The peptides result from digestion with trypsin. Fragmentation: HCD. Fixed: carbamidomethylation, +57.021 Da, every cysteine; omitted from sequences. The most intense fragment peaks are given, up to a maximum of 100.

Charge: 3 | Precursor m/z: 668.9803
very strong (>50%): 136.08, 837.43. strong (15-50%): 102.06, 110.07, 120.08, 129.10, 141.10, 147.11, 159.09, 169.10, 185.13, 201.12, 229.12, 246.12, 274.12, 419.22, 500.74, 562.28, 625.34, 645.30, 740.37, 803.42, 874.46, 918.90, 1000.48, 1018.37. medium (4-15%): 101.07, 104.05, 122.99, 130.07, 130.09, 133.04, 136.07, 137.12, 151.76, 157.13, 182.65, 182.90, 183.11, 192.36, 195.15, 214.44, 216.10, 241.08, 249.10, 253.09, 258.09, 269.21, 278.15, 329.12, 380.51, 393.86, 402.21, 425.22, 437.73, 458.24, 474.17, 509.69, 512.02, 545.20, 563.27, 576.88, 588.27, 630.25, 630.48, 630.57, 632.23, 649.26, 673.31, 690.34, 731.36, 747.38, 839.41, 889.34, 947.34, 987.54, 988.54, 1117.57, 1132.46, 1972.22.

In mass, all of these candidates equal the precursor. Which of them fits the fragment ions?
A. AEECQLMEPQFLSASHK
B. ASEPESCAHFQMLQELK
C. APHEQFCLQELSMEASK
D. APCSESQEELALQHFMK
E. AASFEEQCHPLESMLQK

Candidate D. Matched b and y ions: 1 for A, 1 for B, 3 for C, 17 for D and 1 for E.

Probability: 0.99
Matched peaks:
  101.07 imm. Q
  102.06 imm. E
  104.05 imm. M
  110.07 imm. H
  120.08 imm. F
  129.10 y1-H2O
  130.09 y1-NH3
  133.04 imm. C(cam)
  141.10 a2
  147.11 y1
  169.10 b2
  278.15 y2
  329.12 b3
  402.21 y6^2
  425.22 y3
  437.73 y7^2
  545.20 b5
  562.28 y4
  632.23 b6
  645.30 y16^3
  673.31 y5-NH3
  690.34 y5
  803.42 y6
  874.46 y7
  889.34 b8
  918.90 y15^2
  987.54 y8
  988.54 y8 isotope
  1018.37 b9